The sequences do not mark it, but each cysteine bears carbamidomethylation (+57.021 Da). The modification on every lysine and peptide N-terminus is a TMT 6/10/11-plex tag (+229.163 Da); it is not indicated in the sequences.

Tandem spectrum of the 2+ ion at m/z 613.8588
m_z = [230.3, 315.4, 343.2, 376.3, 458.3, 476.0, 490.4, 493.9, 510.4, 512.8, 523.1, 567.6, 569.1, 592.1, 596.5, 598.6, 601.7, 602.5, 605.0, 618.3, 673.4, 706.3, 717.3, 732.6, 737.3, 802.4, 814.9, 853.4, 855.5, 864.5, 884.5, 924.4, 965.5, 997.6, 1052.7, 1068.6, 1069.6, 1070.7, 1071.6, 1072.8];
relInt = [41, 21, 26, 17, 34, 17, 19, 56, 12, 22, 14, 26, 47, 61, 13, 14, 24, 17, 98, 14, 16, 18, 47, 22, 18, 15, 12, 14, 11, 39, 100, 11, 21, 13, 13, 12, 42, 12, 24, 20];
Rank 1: IFQVFTSR
Posterior probability: 99%
Lower-ranked matches: nothing close
PTMs: only the fixed ones
Chemical formula: C55[13C]4H92N13[15N]O14
Precursor error: +0.7 ppm
Bonds covered: 7 of 7
Protein match: Centrosomal protein of 44 kDa (PAPYR_4706, A0ABQ8UJJ3)
Position in protein: 386-393
Peak identities:
315.4	a1
343.2	b1
490.4	b2
510.4	y4
605.0	p-H2O^2
618.3	b3
717.3	b4
737.3	y6
864.5	b5
884.5	y7
965.5	b6
1052.7	b7

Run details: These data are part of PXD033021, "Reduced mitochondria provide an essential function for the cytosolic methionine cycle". Origin (species): Paratrimastix pyriformis. Sample details: material: cells; tmt channels: differential centrifugation subcellular fractions (LOPIT). Protease for the digest: trypsin. Note that the data were acquired on Orbitrap Fusion with CID fragmentation. Fragments were measured at unit resolution, so match them within 0.5 m/z.